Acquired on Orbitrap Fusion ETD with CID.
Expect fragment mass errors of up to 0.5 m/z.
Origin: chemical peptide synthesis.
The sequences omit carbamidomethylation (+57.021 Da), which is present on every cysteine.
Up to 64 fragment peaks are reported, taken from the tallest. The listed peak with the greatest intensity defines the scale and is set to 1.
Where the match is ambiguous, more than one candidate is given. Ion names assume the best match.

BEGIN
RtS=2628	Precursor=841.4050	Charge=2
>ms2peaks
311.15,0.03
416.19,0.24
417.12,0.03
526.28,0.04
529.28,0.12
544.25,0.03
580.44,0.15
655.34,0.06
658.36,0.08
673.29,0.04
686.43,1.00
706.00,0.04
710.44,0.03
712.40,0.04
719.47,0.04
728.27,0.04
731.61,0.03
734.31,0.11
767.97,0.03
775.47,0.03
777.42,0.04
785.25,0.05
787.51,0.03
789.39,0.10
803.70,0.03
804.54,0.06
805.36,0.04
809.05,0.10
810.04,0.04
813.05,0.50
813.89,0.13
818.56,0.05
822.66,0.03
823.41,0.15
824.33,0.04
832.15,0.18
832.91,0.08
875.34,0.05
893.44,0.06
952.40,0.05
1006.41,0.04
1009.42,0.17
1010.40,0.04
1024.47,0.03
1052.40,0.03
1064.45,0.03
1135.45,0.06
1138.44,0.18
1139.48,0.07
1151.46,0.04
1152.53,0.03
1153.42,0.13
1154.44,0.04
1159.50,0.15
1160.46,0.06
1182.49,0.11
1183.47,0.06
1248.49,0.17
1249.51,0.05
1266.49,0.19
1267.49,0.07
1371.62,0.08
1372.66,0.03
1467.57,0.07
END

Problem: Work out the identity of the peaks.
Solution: [(416.19, "y4"), (529.28, "y5 +L"), (658.36, "y6 +E"), (789.39, "y7 +M"), (952.40, "y8 +Y"), (1009.42, "y9 +G"), (1138.44, "y10 +E"), (1467.57, "y13 +TDI"), (734.31, "y13++"), (544.25, "b5"), (673.29, "b6 +E"), (893.44, "b8 +GY"), (1024.47, "b9 +M"), (1153.42, "b10 +E"), (1266.49, "b11 +L"), (526.28, "b5-H2O"), (655.34, "b6-H2O"), (712.40, "b7-H2O"), (875.34, "b8-H2O"), (1006.41, "b9-H2O"), (1135.45, "b10-H2O"), (1248.49, "b11-H2O"), (832.15, "precursor-H2O++"), (417.12, "y4 iso1"), (1010.40, "y9 iso1"), (1139.48, "y10 iso1"), (1154.44, "b10 iso1"), (1249.51, "b11-H2O iso1"), (1267.49, "b11 iso1")]

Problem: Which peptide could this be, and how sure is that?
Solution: ITTDIEGYMELPDGK
How sure: 0.99